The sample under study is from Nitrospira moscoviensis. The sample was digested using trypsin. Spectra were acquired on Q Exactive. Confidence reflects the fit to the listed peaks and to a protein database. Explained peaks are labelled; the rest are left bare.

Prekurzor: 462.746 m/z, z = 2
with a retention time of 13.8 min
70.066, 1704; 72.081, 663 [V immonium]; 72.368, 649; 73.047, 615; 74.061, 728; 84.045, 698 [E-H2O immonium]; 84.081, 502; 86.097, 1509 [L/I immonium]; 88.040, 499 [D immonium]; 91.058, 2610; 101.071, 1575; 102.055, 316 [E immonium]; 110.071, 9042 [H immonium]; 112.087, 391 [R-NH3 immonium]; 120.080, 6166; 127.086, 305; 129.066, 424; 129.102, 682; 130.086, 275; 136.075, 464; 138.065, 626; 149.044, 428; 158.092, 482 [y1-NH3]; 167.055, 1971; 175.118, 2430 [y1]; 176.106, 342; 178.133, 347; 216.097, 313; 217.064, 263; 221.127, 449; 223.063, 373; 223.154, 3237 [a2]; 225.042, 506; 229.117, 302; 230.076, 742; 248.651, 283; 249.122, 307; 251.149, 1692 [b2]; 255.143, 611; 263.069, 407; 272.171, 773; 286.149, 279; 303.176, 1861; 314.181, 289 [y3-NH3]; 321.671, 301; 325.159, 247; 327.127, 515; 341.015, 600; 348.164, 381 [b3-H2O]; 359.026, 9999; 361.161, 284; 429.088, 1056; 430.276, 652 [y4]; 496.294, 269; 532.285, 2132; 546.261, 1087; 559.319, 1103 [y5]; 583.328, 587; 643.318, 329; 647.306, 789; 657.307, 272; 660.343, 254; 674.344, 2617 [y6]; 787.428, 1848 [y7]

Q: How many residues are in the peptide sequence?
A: Length: 8 residues.

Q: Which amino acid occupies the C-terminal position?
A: Arginine (R)

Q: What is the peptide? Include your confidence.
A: HLDEVGVR (confidence 0.99)